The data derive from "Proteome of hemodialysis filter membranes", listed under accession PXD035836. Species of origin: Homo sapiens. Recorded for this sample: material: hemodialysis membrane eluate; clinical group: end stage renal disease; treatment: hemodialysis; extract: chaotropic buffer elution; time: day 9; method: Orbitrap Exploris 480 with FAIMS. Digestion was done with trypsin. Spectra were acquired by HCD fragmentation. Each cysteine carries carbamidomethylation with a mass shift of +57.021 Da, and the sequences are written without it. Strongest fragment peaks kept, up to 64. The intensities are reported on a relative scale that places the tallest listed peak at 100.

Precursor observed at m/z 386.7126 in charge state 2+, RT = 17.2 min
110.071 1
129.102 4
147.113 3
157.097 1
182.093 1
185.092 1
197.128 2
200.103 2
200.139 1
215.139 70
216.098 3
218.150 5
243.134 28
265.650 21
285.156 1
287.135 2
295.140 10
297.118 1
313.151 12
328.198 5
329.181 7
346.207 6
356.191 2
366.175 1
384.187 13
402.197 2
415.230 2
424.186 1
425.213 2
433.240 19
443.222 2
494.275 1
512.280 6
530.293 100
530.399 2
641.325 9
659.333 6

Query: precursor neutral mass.
Computed: 771.411 Da. Method: (m/z − 1.00728) × 2.

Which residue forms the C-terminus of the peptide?
The residue is lysine (K).

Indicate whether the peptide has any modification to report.
The answer is no.

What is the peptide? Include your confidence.
- IEPSQAK - 0.99

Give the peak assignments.
147.113 y_1
218.150 y_2
346.207 y_3
433.240 y_4
530.293 y_5
265.650 y_5^2
659.333 y_6
243.134 b_2
129.102 y_1-18
200.139 y_2-18
328.198 y_3-18
329.181 y_3-17
415.230 y_4-18
512.280 y_5-18
641.325 y_6-18
215.139 a_2
157.097 internal PS-28
185.092 internal PS
200.103 internal QA
216.098 internal SQ
287.135 internal SQA
295.140 internal PSQ-18
313.151 internal PSQ
384.187 internal PSQA

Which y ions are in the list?
y1, y2, y3, y4, y5 and y6.